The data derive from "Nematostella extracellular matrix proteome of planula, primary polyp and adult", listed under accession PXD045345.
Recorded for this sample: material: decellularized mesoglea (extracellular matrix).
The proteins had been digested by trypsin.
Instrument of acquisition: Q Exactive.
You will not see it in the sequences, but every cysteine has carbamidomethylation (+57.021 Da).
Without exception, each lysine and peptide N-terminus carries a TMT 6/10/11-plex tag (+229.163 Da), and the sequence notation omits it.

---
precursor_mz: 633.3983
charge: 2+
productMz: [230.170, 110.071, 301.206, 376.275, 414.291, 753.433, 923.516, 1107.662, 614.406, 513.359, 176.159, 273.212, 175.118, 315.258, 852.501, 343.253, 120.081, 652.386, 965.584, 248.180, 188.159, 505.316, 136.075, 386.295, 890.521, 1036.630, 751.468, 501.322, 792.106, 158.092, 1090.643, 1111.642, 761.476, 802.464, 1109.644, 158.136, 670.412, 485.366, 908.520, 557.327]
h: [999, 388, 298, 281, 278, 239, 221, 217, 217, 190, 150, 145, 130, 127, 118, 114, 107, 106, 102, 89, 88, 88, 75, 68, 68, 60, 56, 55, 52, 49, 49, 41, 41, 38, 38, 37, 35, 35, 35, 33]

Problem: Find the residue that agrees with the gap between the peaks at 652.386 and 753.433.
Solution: The separation is 101.047, consistent with threonine (T) at residue mass 101.048.

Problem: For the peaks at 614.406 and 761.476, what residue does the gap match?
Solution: Difference 147.070, in line with phenylalanine (F) (residue mass 147.068).

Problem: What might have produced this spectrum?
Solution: ALVTFEK
Certainty: firm, 99%
Not ruled out: n/a

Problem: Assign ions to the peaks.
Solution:
imm F 120.081
cleaved tag 230.170
a(1) 273.212
b(1) 301.206
y(1) 376.275
a(2) 386.295
b(2) 414.291
a(3) 485.366
y(2) 505.316
b(3) 513.359
b(4) 614.406
y(3) 652.386
y(4) 753.433
b(5) 761.476
y(5) 852.501
b(6) 890.521
y(6) 965.584

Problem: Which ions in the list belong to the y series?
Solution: y1, y2, y3, y4, y5 and y6.

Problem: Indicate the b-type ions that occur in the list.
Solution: b1, b2, b3, b4, b5 and b6.

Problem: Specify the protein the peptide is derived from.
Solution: RRM domain-containing protein (NEMVEDRAFT_v1g241400, A7RXQ2), residues 905 to 911.

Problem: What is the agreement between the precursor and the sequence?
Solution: The error is +1.9 ppm, given a calculated m/z of 633.3971.